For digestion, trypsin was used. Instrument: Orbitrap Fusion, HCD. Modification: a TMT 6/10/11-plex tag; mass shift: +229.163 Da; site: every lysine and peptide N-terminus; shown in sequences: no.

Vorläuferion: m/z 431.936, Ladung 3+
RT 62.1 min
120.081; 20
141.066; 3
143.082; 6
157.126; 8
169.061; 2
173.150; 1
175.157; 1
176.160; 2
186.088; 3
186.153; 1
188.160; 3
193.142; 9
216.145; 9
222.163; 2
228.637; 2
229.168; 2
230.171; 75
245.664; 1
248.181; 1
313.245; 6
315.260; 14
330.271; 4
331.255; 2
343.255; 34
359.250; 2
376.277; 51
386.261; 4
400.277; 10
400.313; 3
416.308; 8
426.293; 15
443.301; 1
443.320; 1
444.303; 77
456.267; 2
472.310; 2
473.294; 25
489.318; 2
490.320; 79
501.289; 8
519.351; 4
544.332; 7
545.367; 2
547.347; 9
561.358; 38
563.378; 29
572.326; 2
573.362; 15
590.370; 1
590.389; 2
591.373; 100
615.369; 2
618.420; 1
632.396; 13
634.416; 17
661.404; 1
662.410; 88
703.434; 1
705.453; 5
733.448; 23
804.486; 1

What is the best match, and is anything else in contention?
1. LTFAAANK (0.99)

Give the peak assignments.
imm(F) 120.081
AA internal 143.082
AN internal 186.088
tag ion 230.171
y2²⁺ 245.664
a1 315.260
b1 343.255
y1-NH3 359.250
y1 376.277
a2 416.308
b2-H2O 426.293
b2 444.303
y2-H2O 472.310
y2-NH3 473.294
y2 490.320
y3-NH3 544.332
y3 561.358
a3 563.378
b3-H2O 573.362
b3 591.373
y4-NH3 615.369
y4 632.396
a4 634.416
b4 662.410
y5 703.434
a5 705.453
b5 733.448
b6 804.486

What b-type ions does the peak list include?
b1, b2, b3, b4, b5 and b6.

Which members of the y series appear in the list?
y1, y2, y3, y4 and y5.

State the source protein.
ATP synthase F(1) complex subunit delta, mitochondrial (ATPsyndelta, Q9W2X6), residues 29 to 36.